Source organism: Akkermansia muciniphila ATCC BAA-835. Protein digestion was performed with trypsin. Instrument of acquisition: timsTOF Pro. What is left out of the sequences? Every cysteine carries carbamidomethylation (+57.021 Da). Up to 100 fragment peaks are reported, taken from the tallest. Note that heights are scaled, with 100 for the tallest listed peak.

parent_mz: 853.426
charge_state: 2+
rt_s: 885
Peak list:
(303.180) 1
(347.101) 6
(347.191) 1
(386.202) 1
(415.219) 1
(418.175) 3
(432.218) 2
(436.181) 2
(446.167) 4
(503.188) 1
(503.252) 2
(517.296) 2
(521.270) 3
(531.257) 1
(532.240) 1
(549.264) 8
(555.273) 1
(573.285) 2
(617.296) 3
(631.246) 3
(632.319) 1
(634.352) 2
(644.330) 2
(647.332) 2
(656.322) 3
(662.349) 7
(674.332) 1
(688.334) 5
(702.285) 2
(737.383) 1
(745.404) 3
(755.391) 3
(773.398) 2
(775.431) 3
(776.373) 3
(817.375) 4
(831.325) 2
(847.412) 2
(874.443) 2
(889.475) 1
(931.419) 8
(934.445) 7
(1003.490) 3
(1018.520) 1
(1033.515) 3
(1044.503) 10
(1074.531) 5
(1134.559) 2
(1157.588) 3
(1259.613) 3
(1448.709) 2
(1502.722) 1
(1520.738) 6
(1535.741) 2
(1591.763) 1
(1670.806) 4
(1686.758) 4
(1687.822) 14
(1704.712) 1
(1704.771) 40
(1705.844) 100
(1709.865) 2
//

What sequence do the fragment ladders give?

The 2+ precursor ion, m/z 853.426, has neutral mass 1704.837 Da.

The y series is read from the C-terminus and starts from water plus a proton (19.018):
y2 303.180: +284.162 = perhaps Q + R (order unknown)
y3 432.218: +129.038 = E
y4 503.252: +71.034 = A
y5 617.296: +114.044 = N
y6 688.334: +71.038 = A
y7 817.375: +129.041 = E
y8 931.419: +114.044 = N
y9 1044.503: +113.084 = L/I
y10 1157.588: +113.085 = L/I
y12 1448.709: +291.121 = perhaps Q + Y (order unknown)
y13 1535.741: +87.032 = S
Delta (MH+ - last y): 170.10 = perhaps A + V, or G + L/I (order unknown)

b ions in order from the N-terminus, measured from a proton (1.007):
b ion 386.202: +385.195 = an unread stretch
b ion 549.264: +163.062 = Y
b ion 662.349: +113.085 = L/I
b ion 775.431: +113.082 = L/I
b ion 889.475: +114.044 = N
b ion 1018.520: +129.045 = E

Across the two ladders, b 386.202 to the complement of y 1448.709: 128.06 = Q

From these steps alone: [170.10]SQYLLNEANAE[284.162]. Any L could be I.

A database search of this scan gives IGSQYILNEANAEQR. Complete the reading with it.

The gap of 170.10 is IG, calculated 170.106.
The gap of 284.162 is QR, calculated 284.160.
Peptide mass: 1704.843 Da (calculated).

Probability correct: 0.99
Peak labels:
1705.84,parent
1044.50,y9
549.26,b5
931.42,y8
662.35,b6
688.33,y6
817.38,y7
617.30,y5
775.43,b7
1157.59,y10
521.27,a5
634.35,a6
503.25,y4
1448.71,y12
432.22,y3
1535.74,y13
436.18,int GSQY
386.20,b4
1018.52,b9
303.18,y2
531.26,b5-H2O
532.24,b5-NH3
889.48,b8